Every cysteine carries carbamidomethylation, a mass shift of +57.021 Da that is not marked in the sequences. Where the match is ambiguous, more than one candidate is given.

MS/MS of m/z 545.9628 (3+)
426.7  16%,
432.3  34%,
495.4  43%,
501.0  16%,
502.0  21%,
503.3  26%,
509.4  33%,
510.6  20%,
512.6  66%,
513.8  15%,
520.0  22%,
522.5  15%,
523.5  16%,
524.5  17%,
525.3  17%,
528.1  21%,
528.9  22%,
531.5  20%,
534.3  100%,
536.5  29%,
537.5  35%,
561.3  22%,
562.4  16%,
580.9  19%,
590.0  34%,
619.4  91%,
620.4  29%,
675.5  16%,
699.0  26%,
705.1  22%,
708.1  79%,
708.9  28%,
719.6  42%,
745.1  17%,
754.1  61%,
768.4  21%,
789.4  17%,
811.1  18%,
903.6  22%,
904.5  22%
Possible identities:
1) TPAQKASYGIGLNMGK 0.98
Modified residues: none | Mass error: +13.2 ppm | Intensity explained: 35% | Backbone bonds with an ion: 5 of 15 | Measured neutral mass: 1634.867 Da | Stretches of unproven order: A3-Y8, G11-K16
What each peak is:
ion	m/z
y6+	619.4
y8+	789.4
y14++	719.6
y15++	768.4
y15+++	512.6
b9+	904.5
b10++	509.4
b11-H2O++	528.9
b14-H2O++	708.1
y6+ isotope	620.4

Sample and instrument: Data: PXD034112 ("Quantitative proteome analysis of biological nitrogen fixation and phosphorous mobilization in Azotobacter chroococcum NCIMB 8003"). The sample: organism: Azotobacter chroococcum; strain: NCIMB 8003; material: cells. Proteins were proteolysed with trypsin. Setup: Orbitrap Fusion, CID. Low-resolution MS/MS; allow 0.5 m/z on fragment masses.